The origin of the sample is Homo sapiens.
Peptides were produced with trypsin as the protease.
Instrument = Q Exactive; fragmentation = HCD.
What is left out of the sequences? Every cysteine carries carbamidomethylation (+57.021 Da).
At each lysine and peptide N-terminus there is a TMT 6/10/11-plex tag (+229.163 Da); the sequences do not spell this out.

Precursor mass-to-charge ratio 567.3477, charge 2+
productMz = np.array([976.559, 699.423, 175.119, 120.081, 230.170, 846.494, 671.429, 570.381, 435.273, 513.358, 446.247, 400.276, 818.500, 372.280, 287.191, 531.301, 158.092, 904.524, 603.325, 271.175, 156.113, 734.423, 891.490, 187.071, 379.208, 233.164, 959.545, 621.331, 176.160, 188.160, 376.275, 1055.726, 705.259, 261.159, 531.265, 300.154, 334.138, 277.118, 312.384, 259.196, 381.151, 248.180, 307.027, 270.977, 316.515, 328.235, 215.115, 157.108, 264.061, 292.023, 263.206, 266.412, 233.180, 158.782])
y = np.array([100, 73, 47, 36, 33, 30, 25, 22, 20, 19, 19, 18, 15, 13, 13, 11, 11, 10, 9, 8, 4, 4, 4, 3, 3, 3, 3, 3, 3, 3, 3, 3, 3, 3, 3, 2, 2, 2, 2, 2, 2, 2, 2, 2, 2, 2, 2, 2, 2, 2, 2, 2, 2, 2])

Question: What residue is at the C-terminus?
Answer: The residue is arginine (R).

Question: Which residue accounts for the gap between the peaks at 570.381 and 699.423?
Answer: The spacing comes out at 129.042. That corresponds to glutamate (E), residue mass 129.043.

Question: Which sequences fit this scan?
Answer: GLLGEFLR [confident, 99%]

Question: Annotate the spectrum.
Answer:
120.081 → F immonium
157.108 → y1-H2O+
158.092 → y1-NH3+
175.119 → y1+
187.071 → int GE
230.170 → cleaved tag
233.164 → int FL-CO
259.196 → a1+
261.159 → int FL
271.175 → y2-NH3+
277.118 → int EF
287.191 → b1+
300.154 → int LGE
334.138 → int GEF
372.280 → a2+
400.276 → b2+
435.273 → y3+
513.358 → b3+
570.381 → b4+
603.325 → y5-H2O+
621.331 → y5+
671.429 → a5+
699.423 → b5+
734.423 → y6+
818.500 → a6+
846.494 → b6+

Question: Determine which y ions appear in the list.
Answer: y1, y3, y5 and y6.

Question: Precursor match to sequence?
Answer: The theoretical m/z is 567.3476, which gives an error of +0.1 ppm.

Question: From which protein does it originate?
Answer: Gastricsin (PGC, P20142), residues 37 to 44.

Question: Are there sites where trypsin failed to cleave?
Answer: No.